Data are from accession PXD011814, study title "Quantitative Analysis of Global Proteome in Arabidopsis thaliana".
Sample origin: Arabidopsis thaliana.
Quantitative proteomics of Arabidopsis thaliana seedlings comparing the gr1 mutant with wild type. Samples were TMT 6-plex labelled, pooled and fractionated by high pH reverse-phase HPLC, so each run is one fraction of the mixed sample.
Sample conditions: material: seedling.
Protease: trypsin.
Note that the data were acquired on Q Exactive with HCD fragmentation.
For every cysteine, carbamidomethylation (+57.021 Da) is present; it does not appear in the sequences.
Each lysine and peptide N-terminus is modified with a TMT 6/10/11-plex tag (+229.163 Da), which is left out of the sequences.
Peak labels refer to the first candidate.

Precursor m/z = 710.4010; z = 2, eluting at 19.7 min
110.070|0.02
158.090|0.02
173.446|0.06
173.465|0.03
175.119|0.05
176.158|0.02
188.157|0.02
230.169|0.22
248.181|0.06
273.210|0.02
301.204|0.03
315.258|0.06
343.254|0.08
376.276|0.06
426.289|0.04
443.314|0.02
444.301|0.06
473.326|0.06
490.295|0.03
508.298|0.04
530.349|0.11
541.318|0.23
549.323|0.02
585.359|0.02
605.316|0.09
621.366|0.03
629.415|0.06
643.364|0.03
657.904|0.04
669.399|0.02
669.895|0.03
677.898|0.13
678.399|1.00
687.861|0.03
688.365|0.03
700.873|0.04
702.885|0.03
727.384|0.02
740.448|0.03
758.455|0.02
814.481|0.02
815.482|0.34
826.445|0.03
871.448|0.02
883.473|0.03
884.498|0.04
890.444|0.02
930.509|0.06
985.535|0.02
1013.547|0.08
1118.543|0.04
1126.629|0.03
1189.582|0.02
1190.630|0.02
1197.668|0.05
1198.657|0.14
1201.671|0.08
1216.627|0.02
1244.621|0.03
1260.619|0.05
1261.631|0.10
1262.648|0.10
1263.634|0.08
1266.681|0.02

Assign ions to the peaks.
376.276	y1+ +K
473.326	y2+ +P
530.349	y3+ +G
629.415	y4+ +V
758.455	y5+ +E
815.482	y6+ +G
930.509	y7+ +N[+0.9840]
343.254	b1+ +L
605.316	b3+ +M[+15.9949]N[+0.9840]
890.444	b6+ +GEV
740.448	y5-H2O+
1013.547	y8-CH4SO+
426.289	b2-CH4SO+
541.318	b3-CH4SO+
727.384	b5-CH4SO+
826.445	b6-CH4SO+
883.473	b7-CH4SO+
315.258	a1+
678.399	prec-CH4SO++
230.169	cleaved tag

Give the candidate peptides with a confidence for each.
LM[+15.9949]N[+0.9840]GEVGPK (confidence 99%)

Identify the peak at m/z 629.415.
m/z: 629.415 | Ion: y4+ | Description: the last 4 residues (VGPK), charge 1+